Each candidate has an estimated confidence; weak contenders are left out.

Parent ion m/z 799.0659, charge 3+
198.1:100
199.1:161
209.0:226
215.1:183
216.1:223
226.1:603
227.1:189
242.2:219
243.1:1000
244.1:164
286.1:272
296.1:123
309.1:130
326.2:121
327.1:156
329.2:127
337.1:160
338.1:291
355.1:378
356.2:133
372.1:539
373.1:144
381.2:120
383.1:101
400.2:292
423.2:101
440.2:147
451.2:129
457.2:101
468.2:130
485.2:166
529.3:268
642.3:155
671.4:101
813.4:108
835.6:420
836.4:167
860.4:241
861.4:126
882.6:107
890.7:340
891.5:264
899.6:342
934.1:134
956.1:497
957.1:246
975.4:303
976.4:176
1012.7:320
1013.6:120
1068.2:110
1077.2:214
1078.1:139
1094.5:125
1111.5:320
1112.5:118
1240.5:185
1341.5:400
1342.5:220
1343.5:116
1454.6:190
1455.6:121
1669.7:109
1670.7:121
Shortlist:
* NQELLQSQLTEK[Label:13C(6)15N(2)]DSMIENMK[Label:13C(6)15N(2)] (99%)
PTMs: a heavy SILAC label on K12 and a heavy SILAC label on K20
Elemental formula: C86[13C]12H167N23[15N]4O37S2
Share of listed intensity explained: 68%
Cleavages seen: 16 of 19
Protein match: General vesicular transport factor p115 (USO1, O60763)
Fragment matches: 215.1 a2 | 226.1 b2-NH3 | 243.1 b2 | 286.1 y2 | 355.1 b3-NH3 | 356.2 b3-NH3 isotope | 372.1 b3 | 373.1 b3 isotope | 383.1 y3-NH3 | 400.2 y3 | 457.2 a4 | 468.2 b4-NH3 | 485.2 b4 | 529.3 y4 | 642.3 y5 | 671.4 y11 2+ | 813.4 b7 | 835.6 y14 2+ | 860.4 y7 | 861.4 y7 isotope | 899.6 y15 2+ | 934.1 b16 2+ | 956.1 y16 2+ | 975.4 y8 | 976.4 y8 isotope | 1012.7 y17 2+ | 1077.2 y18 2+ | 1094.5 y9-NH3 | 1111.5 y9 | 1112.5 y9 isotope | 1240.5 y10 | 1341.5 y11 | 1342.5 y11 isotope | 1454.6 y12 | 1455.6 y12 isotope | 1669.7 y14 | 1670.7 y14 isotope

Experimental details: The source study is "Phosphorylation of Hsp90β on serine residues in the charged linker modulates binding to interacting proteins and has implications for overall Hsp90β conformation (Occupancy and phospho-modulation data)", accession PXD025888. Taxonomy: Homo sapiens. Measurements were performed with Orbitrap Fusion as the instrument. The fragment scans are low resolution (about ±0.5 m/z).